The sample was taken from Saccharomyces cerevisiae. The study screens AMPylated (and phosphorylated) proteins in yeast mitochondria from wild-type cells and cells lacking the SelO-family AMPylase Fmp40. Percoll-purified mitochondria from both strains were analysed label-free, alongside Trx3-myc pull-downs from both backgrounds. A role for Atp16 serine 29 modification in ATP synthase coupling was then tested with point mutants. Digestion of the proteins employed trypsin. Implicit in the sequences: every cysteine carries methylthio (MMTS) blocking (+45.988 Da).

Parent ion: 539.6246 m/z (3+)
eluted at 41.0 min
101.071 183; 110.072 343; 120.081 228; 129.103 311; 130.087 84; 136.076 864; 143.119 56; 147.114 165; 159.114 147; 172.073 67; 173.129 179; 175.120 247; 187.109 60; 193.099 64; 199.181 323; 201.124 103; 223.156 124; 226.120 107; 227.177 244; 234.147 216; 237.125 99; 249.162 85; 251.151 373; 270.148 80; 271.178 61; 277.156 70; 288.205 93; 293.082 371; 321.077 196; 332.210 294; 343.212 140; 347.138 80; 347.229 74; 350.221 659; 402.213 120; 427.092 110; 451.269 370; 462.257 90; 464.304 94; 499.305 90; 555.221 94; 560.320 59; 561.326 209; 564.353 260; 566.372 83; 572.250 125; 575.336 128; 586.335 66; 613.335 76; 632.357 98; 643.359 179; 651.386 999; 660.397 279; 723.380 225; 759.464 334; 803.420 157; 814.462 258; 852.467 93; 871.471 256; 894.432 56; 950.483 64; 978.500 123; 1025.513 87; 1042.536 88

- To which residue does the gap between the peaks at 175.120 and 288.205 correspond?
  Gap of 113.085 observed, consistent with residue mass 113.084 for leucine or isoleucine (L/I).

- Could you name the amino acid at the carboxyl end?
  R = arginine.

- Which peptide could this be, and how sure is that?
  HLVPQGNGYSLYIR 0.99

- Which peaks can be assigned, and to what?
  [(101.07, "Q immonium"), (110.07, "H immonium"), (136.08, "Y immonium"), (172.07, "int. GN"), (173.13, "int. SL-CO"), (175.12, "y(1)"), (201.12, "int. SL"), (223.16, "a(2)"), (226.12, "int. PQ"), (249.16, "int. LY-CO"), (251.15, "b(2)"), (271.18, "y(2)-NH3"), (277.16, "int. LY"), (288.21, "y(2)"), (332.21, "b(3)-H2O"), (350.22, "b(3)"), (402.21, "b(8)++"), (451.27, "y(3)"), (564.35, "y(4)"), (575.34, "b(5)"), (632.36, "b(6)"), (651.39, "y(5)"), (803.42, "b(8)"), (871.47, "y(7)"), (1025.51, "y(9)-NH3"), (1042.54, "y(9)")]